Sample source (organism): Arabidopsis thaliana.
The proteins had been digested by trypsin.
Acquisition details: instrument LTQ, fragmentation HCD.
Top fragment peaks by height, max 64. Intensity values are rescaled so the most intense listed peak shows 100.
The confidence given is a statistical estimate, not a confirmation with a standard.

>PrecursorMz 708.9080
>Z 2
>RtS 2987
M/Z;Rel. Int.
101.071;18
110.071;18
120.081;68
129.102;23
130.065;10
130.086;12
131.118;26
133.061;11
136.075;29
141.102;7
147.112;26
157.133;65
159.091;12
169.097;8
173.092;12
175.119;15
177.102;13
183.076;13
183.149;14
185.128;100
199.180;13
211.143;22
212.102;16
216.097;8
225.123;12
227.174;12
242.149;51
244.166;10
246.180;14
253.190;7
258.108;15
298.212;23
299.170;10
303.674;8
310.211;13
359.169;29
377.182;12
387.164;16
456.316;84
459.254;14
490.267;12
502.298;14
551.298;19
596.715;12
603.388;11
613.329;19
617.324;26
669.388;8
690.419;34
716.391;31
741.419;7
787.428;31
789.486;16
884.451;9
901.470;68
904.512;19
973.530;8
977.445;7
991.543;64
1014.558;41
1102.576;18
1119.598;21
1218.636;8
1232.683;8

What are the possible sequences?
ALLQSDVSFPLVK
Confidence in the match: confident, 99%
Other candidates: none in contention

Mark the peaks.
immonium Q = 101.071, immonium F = 120.081, y1-H2O = 129.102, y1-NH3 = 130.086, y1 = 147.112, a2 = 157.133, internal-PL-CO = 183.149, b2 = 185.128, internal-LL-CO = 199.180, internal-PL = 211.143, internal-QS = 216.097, internal-LL = 227.174, internal-LQ = 242.149, y2 = 246.180, b3 = 298.212, internal-PLV = 310.211, y4 = 456.316, y10-H2O++ = 551.298, y5 = 603.388, y6 = 690.419, y7 = 789.486, y8 = 904.512, y9-H2O = 973.530, y9 = 991.543, y10-NH3 = 1102.576, y10 = 1119.598, y11 = 1232.683
Probably co-isolated: EAGFLNAVDEVVR [z=2] - y1 = 175.119, b3 = 258.108, y4 = 502.298, y5 = 617.324, y6 = 716.391, y7 = 787.428, y8 = 901.470, y9 = 1014.558, y11 = 1218.636